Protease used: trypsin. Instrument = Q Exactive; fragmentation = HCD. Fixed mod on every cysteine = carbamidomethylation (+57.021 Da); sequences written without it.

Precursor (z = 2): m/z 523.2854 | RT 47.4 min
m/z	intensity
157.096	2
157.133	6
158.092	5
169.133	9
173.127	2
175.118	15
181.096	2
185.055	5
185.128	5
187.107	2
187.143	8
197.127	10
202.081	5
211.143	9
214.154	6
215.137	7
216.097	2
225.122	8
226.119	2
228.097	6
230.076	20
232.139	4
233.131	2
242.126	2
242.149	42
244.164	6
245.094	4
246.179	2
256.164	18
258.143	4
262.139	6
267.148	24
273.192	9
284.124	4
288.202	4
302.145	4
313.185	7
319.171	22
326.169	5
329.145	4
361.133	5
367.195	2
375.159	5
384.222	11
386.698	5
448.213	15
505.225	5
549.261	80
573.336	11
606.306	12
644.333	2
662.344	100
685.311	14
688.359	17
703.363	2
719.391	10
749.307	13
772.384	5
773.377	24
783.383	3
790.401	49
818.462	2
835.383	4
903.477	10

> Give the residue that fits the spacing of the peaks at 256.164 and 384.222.
With a residue mass of 128.059, glutamine (Q) matches the gap of 128.058.

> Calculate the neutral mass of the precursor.
Take the m/z, subtract 1.00728, multiply what remains by 2, and you get 1044.556 Da.

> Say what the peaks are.
y1 at 175.118 | y2 at 232.139 | y3 at 319.171 | y4 at 448.213 | y5 at 549.261 | y6 at 662.344 | y7 at 790.401 | y8 at 903.477 | b3 at 256.164 | b4 at 384.222 | y1-NH3 at 158.092 | y3-NH3 at 302.145 | y6-H2O at 644.333 | y7-H2O at 772.384 | y7-NH3 at 773.377 | y7-H2O²⁺ at 386.698 | b4-NH3 at 367.195 | AL-CO internal at 157.133 | AL internal at 185.128 | IT-CO internal at 187.143 | IT-H2O internal at 197.127 | LQ-CO internal at 214.154 | IT internal at 215.137 | LQ internal at 242.149 | ALQ internal at 313.185

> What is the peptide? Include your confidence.
AALQITESGR [secure, 99%]

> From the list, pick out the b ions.
b3 and b4.

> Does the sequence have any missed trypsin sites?
Zero.

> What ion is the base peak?
m/z 662.344 is labelled y6, which refers to the last 6 residues (ITESGR), charge 1+.

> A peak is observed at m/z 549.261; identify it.
It is y5 at m/z 549.261: the last 5 residues (TESGR), charge 1+.